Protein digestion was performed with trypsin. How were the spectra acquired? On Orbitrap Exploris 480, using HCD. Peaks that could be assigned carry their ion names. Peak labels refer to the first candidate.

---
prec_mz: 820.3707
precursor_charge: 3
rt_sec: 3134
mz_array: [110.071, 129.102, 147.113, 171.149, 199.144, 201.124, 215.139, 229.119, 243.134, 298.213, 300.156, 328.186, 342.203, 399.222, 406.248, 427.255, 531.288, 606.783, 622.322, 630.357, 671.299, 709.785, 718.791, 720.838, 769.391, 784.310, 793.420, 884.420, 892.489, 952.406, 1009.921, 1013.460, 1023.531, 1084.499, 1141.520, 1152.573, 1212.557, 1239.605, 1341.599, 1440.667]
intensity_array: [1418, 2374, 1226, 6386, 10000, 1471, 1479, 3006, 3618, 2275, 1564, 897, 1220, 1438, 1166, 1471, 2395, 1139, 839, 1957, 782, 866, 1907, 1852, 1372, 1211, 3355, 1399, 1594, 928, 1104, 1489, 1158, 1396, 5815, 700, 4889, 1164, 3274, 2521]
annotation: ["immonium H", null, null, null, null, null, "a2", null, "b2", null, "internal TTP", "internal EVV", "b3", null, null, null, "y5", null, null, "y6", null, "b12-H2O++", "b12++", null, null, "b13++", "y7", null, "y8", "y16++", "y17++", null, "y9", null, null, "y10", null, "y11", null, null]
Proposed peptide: IEVVDHDC[Carbamidomethyl]DHSEMVYVGTTPR
Match confidence: 99%
Modified residues: carbamidomethylation on C8
Monoisotopic mass: 2458.0893 Da
Error: +0.4 ppm
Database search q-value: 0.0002
Precursor neutral mass: 2458.090 Da
Residues whose order the peaks leave open: I1-E2, H6-H10, G17-R21